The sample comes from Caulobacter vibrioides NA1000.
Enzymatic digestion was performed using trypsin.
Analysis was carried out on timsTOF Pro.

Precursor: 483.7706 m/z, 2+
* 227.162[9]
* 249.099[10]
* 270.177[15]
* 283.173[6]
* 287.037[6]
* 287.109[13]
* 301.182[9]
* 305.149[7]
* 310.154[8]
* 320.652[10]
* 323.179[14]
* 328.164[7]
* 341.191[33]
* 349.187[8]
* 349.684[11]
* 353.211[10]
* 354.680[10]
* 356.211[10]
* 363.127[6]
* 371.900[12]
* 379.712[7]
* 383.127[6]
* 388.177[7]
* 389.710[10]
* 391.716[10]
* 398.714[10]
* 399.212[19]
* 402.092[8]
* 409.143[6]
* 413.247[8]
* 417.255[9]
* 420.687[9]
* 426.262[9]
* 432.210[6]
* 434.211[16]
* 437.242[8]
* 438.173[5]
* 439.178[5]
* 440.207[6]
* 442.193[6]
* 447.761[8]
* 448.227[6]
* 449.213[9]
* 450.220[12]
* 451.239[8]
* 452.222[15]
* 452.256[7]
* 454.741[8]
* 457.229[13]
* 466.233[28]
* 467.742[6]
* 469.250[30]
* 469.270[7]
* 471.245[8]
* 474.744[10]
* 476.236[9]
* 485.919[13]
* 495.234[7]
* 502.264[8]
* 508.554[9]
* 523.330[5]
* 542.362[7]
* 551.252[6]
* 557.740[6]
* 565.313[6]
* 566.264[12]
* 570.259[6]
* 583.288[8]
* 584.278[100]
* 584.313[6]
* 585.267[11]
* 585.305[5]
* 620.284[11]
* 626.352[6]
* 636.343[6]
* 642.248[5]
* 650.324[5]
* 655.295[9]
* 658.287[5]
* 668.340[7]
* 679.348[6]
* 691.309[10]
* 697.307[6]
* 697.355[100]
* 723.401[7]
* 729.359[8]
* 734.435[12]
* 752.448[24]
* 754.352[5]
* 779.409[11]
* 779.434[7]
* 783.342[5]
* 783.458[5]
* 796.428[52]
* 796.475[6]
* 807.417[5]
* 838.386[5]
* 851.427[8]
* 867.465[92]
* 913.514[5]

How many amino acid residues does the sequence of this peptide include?
Its length is 9 residues.

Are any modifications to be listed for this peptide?
No.

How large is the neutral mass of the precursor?
Neutral mass: 965.527 Da; formula: (m/z − 1.00728) × 2.

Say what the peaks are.
341.191 y3 +HGK; 469.250 y4 +Q; 584.278 y5 +D; 697.355 y6 +I; 349.187 y6^2; 796.428 y7 +V; 398.714 y7^2; 867.465 y8 +A; 270.177 b3 +VAV; 626.352 b6 +IDQ; 323.179 y3-H2O; 451.239 y4-H2O; 452.222 y4-NH3; 566.264 y5-H2O; 679.348 y6-H2O; 779.409 y7-NH3; 389.710 y7-H2O^2; 438.173 internal DQHG

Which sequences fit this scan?
VAVIDQHGK (confident, 99%)

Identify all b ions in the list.
b3 and b6.